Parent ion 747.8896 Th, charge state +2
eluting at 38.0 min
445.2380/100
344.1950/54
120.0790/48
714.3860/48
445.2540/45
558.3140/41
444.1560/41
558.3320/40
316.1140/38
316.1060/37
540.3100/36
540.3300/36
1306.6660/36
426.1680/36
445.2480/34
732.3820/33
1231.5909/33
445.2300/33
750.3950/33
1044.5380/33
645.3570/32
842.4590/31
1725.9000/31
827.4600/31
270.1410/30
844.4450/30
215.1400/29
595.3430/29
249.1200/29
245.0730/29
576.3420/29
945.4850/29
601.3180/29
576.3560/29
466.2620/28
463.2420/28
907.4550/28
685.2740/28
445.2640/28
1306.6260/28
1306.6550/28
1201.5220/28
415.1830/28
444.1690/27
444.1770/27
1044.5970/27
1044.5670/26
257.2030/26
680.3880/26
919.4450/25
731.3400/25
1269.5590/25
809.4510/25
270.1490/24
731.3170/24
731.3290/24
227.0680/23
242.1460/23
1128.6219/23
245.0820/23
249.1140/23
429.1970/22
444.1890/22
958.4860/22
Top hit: FTLTISSLQAEDVA
ID confidence: 0.90
Modifications: none
Chemical formula: C66H107N15O24
Monoisotopic mass: 1493.7613 Da
Mass error: +2.2 ppm
Matched intensity: 26%
Bond coverage: 5 of 13
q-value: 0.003
Organism: Homo sapiens
Order not fixed by the main ion series: F1-T2, L3-T4, L8-D12, V13-A14
Assignments:
ion	m/z
imm F	120.0790
b2+	249.1200
internal-AED	316.1140
b3-H2O+	344.1950
y4-H2O+	415.1830
internal-QAED	444.1690
b4-H2O+	445.2480
b4+	463.2420
b5-H2O+	558.3320
b5+	576.3420
b6-H2O+	645.3570
b7-H2O+	732.3820
b7+	750.3950
y9+	919.4450
b10-H2O+	1044.5670
b12+	1306.6550

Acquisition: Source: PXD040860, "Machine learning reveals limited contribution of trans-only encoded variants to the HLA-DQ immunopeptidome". In terms of species, the sample is from Homo sapiens. The sample: run type: fraction series; strain: IHW09052; material: HLA-homozygous B lymphoblastoid cells; medium: RPMI with 15% fetal bovine serum and sodium pyruvate; extract: HLA-DQ-bound peptides (SPVL3 antibody affinity eluate); fraction: RP-HPLC fraction 25. The analysis was done without digesting the sample with a protease. The measurements were made on TripleTOF 5600.